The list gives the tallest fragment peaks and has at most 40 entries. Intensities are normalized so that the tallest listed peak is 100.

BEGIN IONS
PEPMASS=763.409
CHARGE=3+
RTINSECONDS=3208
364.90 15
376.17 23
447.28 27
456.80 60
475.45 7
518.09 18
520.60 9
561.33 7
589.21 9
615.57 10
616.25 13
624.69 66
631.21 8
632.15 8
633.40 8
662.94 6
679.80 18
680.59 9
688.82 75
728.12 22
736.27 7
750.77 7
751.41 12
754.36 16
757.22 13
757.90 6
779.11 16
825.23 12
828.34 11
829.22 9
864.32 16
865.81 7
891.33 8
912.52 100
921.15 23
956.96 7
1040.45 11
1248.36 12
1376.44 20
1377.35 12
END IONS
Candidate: (+229.16)-LSSSADTN(+0.98)GNAQPSPLAAK(+229.16)
Chance of being right: 0.80
Alternative assignments: (+229.16)-LSSSADTNGN(+0.98)AQPSPLAAK(+229.16) 0.05
From protein: Sorbin and SH3 domain-containing protein 1 (Sorbs1, Q62417)
Location: 83-101
Organism: Mus musculus
Measured neutral mass: 2287.205 Da
Labelled peaks, taking the likeliest candidate:
y1	376.17
y2	447.28
y3	518.09
y4	631.21
y5^2+	364.90
y7	912.52
y7^2+	456.80
y8	1040.45
y8^2+	520.60
b7	891.33
b10^2+	589.21
b11	1248.36
b11^2+	624.69
b12	1376.44
b12^2+	688.82
b18^2+	956.96
b11-18^2+	615.57
b12-18^2+	679.80
y5 or b13-18^2+	728.12
precursor-18^3+	757.22
b12 isotope	1377.35

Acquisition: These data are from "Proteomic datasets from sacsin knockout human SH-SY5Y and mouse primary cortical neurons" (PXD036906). The sample derives from Mus musculus. Digestion enzyme: trypsin. Acquired with CID fragmentation. Expect fragment mass errors of up to 0.5 m/z.